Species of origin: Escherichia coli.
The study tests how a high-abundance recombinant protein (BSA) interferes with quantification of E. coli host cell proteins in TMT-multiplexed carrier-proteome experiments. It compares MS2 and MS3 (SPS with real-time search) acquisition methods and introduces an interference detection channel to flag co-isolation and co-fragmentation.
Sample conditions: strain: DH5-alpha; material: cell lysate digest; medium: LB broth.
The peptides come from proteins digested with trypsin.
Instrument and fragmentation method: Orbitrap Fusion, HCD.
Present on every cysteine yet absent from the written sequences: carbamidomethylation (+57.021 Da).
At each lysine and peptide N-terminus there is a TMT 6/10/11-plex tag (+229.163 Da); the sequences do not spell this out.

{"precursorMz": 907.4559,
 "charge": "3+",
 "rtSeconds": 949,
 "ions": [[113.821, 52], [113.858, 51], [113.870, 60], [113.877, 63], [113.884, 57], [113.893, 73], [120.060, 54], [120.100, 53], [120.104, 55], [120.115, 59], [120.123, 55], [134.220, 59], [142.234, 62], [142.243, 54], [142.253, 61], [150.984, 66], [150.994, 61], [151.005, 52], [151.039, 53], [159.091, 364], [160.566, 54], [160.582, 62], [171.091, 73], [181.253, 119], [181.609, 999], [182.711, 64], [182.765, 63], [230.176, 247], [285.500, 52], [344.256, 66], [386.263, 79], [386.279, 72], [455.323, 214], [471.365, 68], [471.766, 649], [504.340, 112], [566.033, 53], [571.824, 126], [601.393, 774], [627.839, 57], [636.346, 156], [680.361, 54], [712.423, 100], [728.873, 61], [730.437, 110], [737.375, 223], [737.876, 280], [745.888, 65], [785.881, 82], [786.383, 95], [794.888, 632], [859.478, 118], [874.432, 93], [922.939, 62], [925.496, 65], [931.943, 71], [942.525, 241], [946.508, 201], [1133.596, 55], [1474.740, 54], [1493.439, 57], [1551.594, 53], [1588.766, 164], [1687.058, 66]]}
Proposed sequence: RIPSSGDLSESDDWSEEPKQ (prob. 0.99)
Mods: only the fixed ones; Monoisotopic mass: 2719.3343 Da; Share of listed intensity explained: 57%; Bond coverage: 10 of 19; From protein: DNA gyrase inhibitor YacG (yacG, P0A8H9); Species: Escherichia coli; Observed mass: 2719.346 Da; Order not fixed by the main ion series: R1-D7, L8-S9, S11-D12, K19-Q20
Peak labels: 159.091: imm(W), 455.323: int PK, 471.365: a2, 471.766: b7^2, 504.340: y2, 571.824: b9^2, 601.393: y3, 627.839: b10-NH3^2, 636.346: b10^2, 712.423: y4-H2O, 730.437: y4, 737.375: b12^2, 737.876: b12^2 M+1, 785.881: b13-H2O^2, 786.383: b13-NH3^2, 794.888: b13^2, 859.478: y5, 922.939: b15-NH3^2, 925.496: b7-NH3, 942.525: b7, 946.508: y6, 1588.766: b13